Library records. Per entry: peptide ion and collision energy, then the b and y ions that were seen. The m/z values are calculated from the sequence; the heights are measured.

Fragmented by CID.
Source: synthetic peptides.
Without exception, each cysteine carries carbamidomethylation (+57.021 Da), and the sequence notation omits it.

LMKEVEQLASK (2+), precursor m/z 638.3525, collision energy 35
[234.14,6] y2+
[245.13,3] b2+
[305.18,5] y3+
[373.23,4] b3+
[418.27,5] y4+
[486.27,2] b8++
[502.27,17] b4+
[516.29,100] y9++
[546.32,56] y5+
[581.81,28] y10++
[601.34,10] b5+
[675.37,22] y6+
[730.38,10] b6+
[774.44,38] y7+
[858.44,3] b7+
[903.48,53] y8+
[971.52,5] b8+
[1031.57,23] y9+
[1042.56,9] b9+
[1129.59,5] b10+
[1162.61,2] y10+

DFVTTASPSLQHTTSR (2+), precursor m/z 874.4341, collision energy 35
[263.10,4] b2+
[362.17,5] b3+
[363.20,4] y3+
[463.22,4] b4+
[464.25,9] y4+
[465.24,2] y8++
[513.77,4] y9++
[557.29,6] y10++
[564.27,2] b5+
[592.80,4] y11++
[601.31,21] y5+
[635.30,6] b6+
[643.33,11] y12++
[693.85,18] y13++
[722.34,10] b7+
[729.36,13] y6+
[743.86,14] b14++
[816.92,19] y15++
[842.45,5] y7+
[929.48,5] y8+
[1019.50,2] b10+
[1026.53,100] y9+
[1113.56,70] y10+
[1147.56,2] b11+
[1184.60,26] y11+
[1284.62,5] b12+
[1285.65,17] y12+
[1385.67,3] b13+
[1386.70,13] y13+
[1486.72,2] b14+
[1573.75,1] b15+

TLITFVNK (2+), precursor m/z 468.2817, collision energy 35
[215.14,34] b2+
[261.16,3] y2+
[304.67,1] y5++
[328.22,9] b3+
[360.22,3] y3+
[361.22,3] y6++
[417.76,3] y7++
[429.27,3] b4+
[507.29,5] y4+
[608.34,30] y5+
[675.41,4] b6+
[721.42,100] y6+

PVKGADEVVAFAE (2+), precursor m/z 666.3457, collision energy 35
[197.13,2] b2+
[219.10,36] y2+
[284.66,1] b6++
[325.22,7] b3+
[349.18,2] b7++
[366.17,20] y3+
[382.24,2] b4+
[398.71,3] b8++
[437.20,23] y4+
[448.25,8] b9++
[453.28,7] b5+
[483.77,30] b10++
[536.27,44] y5+
[557.30,63] b11++
[568.31,22] b6+
[592.82,95] b12++
[617.82,13] y12++
[635.34,22] y6+
[697.35,18] b7+
[764.38,9] y7+
[796.42,50] b8+
[879.41,7] y8+
[895.49,88] b9+
[950.45,3] y9+
[966.53,100] b10+
[1007.47,6] y10+
[1113.59,73] b11+
[1135.56,9] y11+
[1184.63,18] b12+
[1234.63,1] y12+

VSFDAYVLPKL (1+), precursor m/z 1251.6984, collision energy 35
[357.25,12] y3+
[449.20,30] b4+
[470.33,48] y4+
[520.24,33] b5+
[569.40,15] y5+
[683.30,52] b6+
[732.47,21] y6+
[782.37,36] b7+
[803.50,82] y7+
[895.46,100] b8+
[918.53,3] y8+
[992.51,3] b9+
[1065.60,9] y9+
[1120.60,21] b10+

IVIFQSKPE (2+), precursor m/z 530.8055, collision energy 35
[213.16,38] b2+
[245.11,70] y2+
[326.24,19] b3+
[368.19,3] y6++
[373.21,17] y3+
[408.75,8] b7++
[424.73,32] y7++
[457.28,38] b8++
[460.24,41] y4+
[473.31,24] b4+
[474.26,24] y8++
[588.30,29] y5+
[601.37,23] b5+
[688.40,16] b6+
[735.37,61] y6+
[816.50,80] b7+
[848.45,100] y7+
[913.55,57] b8+
[947.52,6] y8+

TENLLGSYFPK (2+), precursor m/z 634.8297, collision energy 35
[231.10,11] b2+
[244.17,15] y2+
[345.14,11] b3+
[391.23,12] y3+
[458.22,24] b4+
[519.78,8] y9++
[554.30,23] y4+
[571.31,32] b5+
[641.33,8] y5+
[698.35,100] y6+
[715.36,2] b7+
[811.43,56] y7+
[878.43,4] b8+
[924.52,10] y8+
[1025.49,14] b9+
[1038.56,34] y9+
[1122.55,2] b10+

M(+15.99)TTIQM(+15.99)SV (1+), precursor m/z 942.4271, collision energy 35
[350.14,5] b3+
[352.15,5] y3+
[463.22,35] b4+
[480.21,100] y4+
[591.28,36] b5+
[593.30,26] y5+
[694.34,67] y6+
[738.32,64] b6+
[825.35,66] b7+

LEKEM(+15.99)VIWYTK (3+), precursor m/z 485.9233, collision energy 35
[147.11,2] y1+
[243.13,11] b2+
[248.16,3] y2+
[299.16,3] y4++
[324.16,4] b5++
[355.70,14] y5++
[371.23,4] b3+
[373.69,20] b6++
[405.23,2] y6++
[411.22,17] y3+
[430.23,21] b7++
[478.75,1] y7++
[500.27,2] b4+
[523.27,3] b8++
[543.27,2] y8++
[597.30,100] y4+
[604.80,5] b9++
[607.32,97] y9++
[647.31,8] b5+
[655.33,3] b10++
[671.84,98] y10++
[710.39,28] y5+
[746.38,29] b6+
[809.46,5] y6+
[859.46,5] b7+
[1085.53,2] y8+

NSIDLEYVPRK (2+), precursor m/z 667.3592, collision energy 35
[202.08,4] b2+
[303.21,3] y2+
[315.17,20] b3+
[396.22,2] y6++
[400.27,100] y3+
[430.19,24] b4+
[452.77,9] y7++
[499.34,59] y4+
[510.28,14] y8++
[543.28,9] b5+
[566.82,57] y9++
[594.31,5] b10++
[610.34,32] y10++
[662.40,38] y5+
[672.32,2] b6+
[791.44,79] y6+
[835.38,14] b7+
[904.53,62] y7+
[934.45,15] b8+
[1019.55,88] y8+
[1031.50,1] b9+
[1132.64,12] y9+
[1187.61,6] b10+

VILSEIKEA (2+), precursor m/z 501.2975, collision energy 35
[213.16,41] b2+
[219.10,5] y2+
[326.24,13] b3+
[347.19,9] y3+
[392.25,1] b7++
[395.22,12] y7++
[413.28,6] b4+
[451.76,1] y8++
[456.77,18] b8++
[460.28,15] y4+
[542.32,9] b5+
[589.32,9] y5+
[655.40,13] b6+
[676.35,38] y6+
[783.50,14] b7+
[789.44,100] y7+
[902.52,1] y8+
[912.54,11] b8+